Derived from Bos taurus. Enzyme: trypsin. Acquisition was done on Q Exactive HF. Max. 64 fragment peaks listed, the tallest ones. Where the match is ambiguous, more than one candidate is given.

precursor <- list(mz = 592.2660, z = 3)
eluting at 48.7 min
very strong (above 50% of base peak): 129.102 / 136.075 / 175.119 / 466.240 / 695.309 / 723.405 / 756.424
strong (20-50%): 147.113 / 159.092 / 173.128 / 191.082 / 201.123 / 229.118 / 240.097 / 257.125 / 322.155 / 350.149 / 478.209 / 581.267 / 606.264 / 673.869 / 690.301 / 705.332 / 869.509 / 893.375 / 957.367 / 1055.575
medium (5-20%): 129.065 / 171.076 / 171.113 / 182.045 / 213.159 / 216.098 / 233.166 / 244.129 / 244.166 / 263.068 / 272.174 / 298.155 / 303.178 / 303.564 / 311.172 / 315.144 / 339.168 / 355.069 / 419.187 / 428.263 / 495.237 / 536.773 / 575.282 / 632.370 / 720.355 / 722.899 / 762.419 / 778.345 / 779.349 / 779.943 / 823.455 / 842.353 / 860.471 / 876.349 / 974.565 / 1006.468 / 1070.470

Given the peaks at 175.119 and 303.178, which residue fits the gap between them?
The spacing of 128.059 matches glutamine (Q), whose residue mass is 128.059.

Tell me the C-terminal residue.
It is arginine (R).

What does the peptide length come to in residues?
13 residues long.

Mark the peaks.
{"175.119": "y1 +R", "303.178": "y2 +Q", "466.240": "y3 +Y", "581.267": "y4 +D", "695.309": "y5 +N", "842.353": "y6 +M(+15.99)", "957.367": "y7 +D", "1070.470": "y8 +I", "350.149": "b2 +YW", "478.209": "b3 +Q", "606.264": "b4 +Q", "705.332": "b5 +V", "778.345": "y6-CH4SO", "893.375": "y7-CH4SO", "322.155": "a2", "136.075": "imm. Y", "159.092": "imm. W"}

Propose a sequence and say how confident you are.
YWQQVIDM(+15.99)NDYQR
Est. probability: 99%
Also possible: -

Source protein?
UDP-glucose 6-dehydrogenase (UGDH, P12378), residues 299 to 311.

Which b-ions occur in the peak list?
b2, b3, b4 and b5.

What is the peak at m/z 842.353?
mz=842.353; ion=y6; description=the last 6 residues (MNDYQR), charge 1+

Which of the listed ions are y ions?
y1, y2, y3, y4, y5, y6, y7 and y8.